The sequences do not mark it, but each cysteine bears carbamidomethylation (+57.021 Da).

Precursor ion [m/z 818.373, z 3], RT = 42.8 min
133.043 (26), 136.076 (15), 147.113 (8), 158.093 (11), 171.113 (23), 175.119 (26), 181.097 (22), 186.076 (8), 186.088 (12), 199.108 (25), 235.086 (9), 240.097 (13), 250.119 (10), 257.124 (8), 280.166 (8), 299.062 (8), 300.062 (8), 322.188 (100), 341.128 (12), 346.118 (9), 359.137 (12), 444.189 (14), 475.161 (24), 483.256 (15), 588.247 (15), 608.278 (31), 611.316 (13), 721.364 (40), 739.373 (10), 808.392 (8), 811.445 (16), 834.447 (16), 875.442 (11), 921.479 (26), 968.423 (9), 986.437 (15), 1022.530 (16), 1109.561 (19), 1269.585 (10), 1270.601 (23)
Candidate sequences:
1) PTVGQQQSCPTCSTSLLNGDFR [0.90]
Modifications: only the fixed ones | Monoisotopic mass: 2452.1111 Da | Intensity explained: 73% | Species: Equus caballus | Precursor neutral mass: 2452.097 Da
Explained peaks:
Imm-C(cam) 133.043
y1-NH3 158.093
a2 171.113
y1 175.119
b2-H2O 181.097
internal GQ 186.088
b2 199.108
internal QQ 257.124
b3-H2O 280.166
y2 322.188
internal CPT-H2O 341.128
internal CPT 359.137
b5 483.256
y5 608.278
b6 611.316
y6 721.364
b7 739.373
b8-H2O 808.392
y7 834.447
y8 921.479
b9-H2O 968.423
b9 986.437
y9 1022.530
y10 1109.561
y11 1269.585

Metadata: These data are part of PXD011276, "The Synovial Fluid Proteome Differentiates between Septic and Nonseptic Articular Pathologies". organism=Equus caballus. Sample details: material: synovial fluid; health: healthy; collection: post mortem, abattoir; extract: ProteoMiner low-abundance protein enrichment, on-bead tryptic digest. Proteins were digested with trypsin. Measured on Q Exactive.